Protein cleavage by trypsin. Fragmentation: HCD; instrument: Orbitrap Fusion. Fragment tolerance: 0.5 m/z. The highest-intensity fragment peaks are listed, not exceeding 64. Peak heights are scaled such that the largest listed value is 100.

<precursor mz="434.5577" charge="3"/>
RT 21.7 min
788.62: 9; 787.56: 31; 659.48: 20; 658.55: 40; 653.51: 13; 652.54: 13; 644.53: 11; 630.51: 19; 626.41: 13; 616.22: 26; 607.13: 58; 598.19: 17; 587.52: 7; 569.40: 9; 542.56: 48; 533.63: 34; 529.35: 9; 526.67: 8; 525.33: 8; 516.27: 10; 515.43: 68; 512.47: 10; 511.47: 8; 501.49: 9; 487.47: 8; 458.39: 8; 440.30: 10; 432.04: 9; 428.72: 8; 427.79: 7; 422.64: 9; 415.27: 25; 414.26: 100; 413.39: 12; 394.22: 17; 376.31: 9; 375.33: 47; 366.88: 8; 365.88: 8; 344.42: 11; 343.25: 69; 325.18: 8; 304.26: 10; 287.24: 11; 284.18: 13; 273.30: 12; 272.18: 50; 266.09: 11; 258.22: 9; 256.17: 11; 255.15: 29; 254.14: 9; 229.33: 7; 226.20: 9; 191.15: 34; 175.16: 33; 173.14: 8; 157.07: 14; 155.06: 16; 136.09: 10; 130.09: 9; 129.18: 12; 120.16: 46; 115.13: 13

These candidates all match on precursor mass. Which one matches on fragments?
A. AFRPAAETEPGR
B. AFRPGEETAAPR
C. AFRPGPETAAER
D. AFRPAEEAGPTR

(B)

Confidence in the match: confident, 99%
Assignments:
| m/z | ion |
|---|---|
| 175.16 | y(1) |
| 272.18 | y(2) |
| 343.25 | y(3) |
| 414.26 | y(4) |
| 515.43 | y(5) |
| 644.53 | y(6) |
| 542.56 | y(10)++ |
| 616.22 | y(11)++ |
| 375.33 | b(3) |
| 529.35 | b(5) |
| 658.55 | b(6) |
| 787.56 | b(7) |
| 394.22 | b(7)++ |
| 254.14 | y(2)-H2O |
| 325.18 | y(3)-H2O |
| 191.15 | a(2) |
| 428.72 | prec-H2O+++ |
| 120.16 | F immonium |
| 376.31 | b(3) iso1 |
| 415.27 | y(4) iso1 |
| 516.27 | y(5) iso1 |
| 659.48 | b(6) iso1 |
| 788.62 | b(7) iso1 |